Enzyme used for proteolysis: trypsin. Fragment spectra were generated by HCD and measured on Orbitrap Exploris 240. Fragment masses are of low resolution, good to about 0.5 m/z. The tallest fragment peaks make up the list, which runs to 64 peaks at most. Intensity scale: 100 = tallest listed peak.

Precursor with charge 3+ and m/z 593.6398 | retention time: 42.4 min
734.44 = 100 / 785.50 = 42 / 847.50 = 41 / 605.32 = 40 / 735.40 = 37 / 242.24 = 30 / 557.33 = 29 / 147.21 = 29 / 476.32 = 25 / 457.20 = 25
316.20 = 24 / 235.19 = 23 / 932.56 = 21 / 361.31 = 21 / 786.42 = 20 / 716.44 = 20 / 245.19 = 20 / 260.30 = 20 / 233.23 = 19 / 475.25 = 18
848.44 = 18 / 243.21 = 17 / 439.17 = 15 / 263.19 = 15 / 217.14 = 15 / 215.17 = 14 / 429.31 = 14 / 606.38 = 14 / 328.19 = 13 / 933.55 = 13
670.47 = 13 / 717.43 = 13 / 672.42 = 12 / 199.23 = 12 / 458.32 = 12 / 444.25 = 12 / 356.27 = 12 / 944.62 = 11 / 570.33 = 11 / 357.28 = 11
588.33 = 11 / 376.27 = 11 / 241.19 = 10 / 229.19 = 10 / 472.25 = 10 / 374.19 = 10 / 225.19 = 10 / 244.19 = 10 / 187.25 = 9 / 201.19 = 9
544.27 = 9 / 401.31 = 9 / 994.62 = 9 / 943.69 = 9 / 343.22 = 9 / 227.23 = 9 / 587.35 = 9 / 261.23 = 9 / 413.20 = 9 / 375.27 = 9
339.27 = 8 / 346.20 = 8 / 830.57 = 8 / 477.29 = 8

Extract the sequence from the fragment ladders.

The precursor appears at m/z 593.6398 with charge 3+; its neutral mass is 1777.898 Da.

y ions: C-terminus first, starting mass water plus a proton (19.018):
y1 147.21: +128.19 = K/Q
y2 260.30: +113.09 = L/I
y3 361.31: +101.01 = T
y4 476.32: +115.01 = D
y5 605.32: +129.00 = E
y6 734.44: +129.12 = E
y7 847.50: +113.06 = L/I
y8 994.62: +147.12 = F
Between the last y ion and the whole peptide (MH+): 784.28 = a gap, left open

The b series goes from the N-terminus, and its starting value is a proton (1.007):
b2 242.24: +241.23 = maybe K/Q + L/I; order not shown
b(n) 557.33: +315.09 = maybe E + W; order not shown
b(n) 670.47: +113.14 = L/I
b(n) 785.50: +115.03 = D
b(n) 932.56: +147.06 = F

These steps get as far as <241.23><315.09>LDFLEEDTL(K/Q), leaving the gaps open. L = Leu or Ile.

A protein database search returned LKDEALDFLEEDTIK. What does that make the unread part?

LK weighs 241.179, for the gap of 241.23.
DEA weighs 315.107, for the gap of 315.09.
Peptide mass: 1777.899 Da (calculated).

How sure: 99%
Identified fragments:
147.21: y1
225.19: b2-NH3
242.24: b2
260.30: y2
339.27: b3-H2O
361.31: y3
476.32: y4
477.29: y4 isotope
557.33: b5
587.35: y5-H2O
605.32: y5
606.38: y5 isotope
670.47: b6
716.44: y6-H2O
734.44: y6
735.40: y6 isotope
785.50: b7
786.42: b7 isotope
847.50: y7
848.44: y7 isotope
932.56: b8
933.55: b8 isotope
994.62: y8